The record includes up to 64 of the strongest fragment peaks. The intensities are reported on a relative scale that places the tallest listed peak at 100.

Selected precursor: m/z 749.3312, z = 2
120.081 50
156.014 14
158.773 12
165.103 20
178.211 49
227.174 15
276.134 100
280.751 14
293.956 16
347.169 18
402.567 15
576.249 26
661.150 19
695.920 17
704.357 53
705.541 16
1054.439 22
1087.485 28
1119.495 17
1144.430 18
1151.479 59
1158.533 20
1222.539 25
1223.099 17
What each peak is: {"120.081": "immonium F", "276.134": "b2+", "347.169": "b3+", "576.249": "y10++", "1054.439": "y9+", "1087.485": "y10-CH4SO+", "1151.479": "y10+", "1158.533": "y11-CH4SO+", "1222.539": "y11+"}
Proposed peptides:
1. FQAPSDDM[Oxidation]TDLNK [0.90]
Molecular formula: C62H96N16O25S
Theoretical neutral mass: 1496.6453 Da
Precursor mass error: +1.7 ppm
Cleavages seen: 3 of 12
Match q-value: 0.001
Source protein: Ras GTPase-activating-like protein IQGAP1 (LOC113496366, A0A7E5VSN3)
Precursor neutral mass: 1496.648 Da

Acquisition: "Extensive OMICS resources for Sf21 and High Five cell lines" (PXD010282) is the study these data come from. The study covers Spodoptera frugiperda and Trichoplusia ni. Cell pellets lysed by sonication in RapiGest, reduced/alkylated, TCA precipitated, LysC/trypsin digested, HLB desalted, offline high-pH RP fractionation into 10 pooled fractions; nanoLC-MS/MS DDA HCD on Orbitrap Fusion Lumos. Conditions of this sample: strain: High Five; material: cells; extract: tryptic peptides, high pH reversed-phase prefractionated; method: MaxQuant Andromeda peak list, HCD FTMS. Digest: trypsin. These are deconvoluted peaks, so an ion of higher charge, the precursor included, can appear at its 1+ m/z.